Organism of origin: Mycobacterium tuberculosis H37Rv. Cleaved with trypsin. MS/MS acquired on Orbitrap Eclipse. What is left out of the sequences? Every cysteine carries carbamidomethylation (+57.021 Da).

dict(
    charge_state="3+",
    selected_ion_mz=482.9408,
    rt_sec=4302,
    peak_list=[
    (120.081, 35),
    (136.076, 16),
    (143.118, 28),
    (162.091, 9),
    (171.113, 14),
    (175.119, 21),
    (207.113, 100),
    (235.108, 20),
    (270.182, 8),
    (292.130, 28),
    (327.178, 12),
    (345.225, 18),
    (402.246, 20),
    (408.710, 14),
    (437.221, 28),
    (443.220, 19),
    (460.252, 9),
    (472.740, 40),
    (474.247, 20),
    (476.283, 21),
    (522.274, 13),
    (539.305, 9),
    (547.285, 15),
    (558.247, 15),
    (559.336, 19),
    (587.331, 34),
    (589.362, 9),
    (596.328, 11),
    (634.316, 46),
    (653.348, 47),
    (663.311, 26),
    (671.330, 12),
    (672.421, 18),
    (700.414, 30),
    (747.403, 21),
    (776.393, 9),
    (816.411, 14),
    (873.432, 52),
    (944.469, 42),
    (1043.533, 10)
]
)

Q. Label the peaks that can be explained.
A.
y1 +R	175.119
y3 +VA	345.225
y4 +D	460.252
y5 +S	547.285
y6 +S	634.316
y7 +L	747.403
b4	474.247
b5 +I	587.331
b6 +L	700.414
a5	559.336
a6	672.421
Imm-Y	136.076

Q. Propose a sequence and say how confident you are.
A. {"RPGYILLSSDVAR": "near certain, 99%"}
Likely co-fragmented peptide: SFGIVAGYGGHGIGR [z=3] - b2 235.108, b3 292.130, y4 402.246, y5 539.305, y6 596.328, y7 653.348, y8 816.411, y9 873.432, y10 944.469, y11 1043.533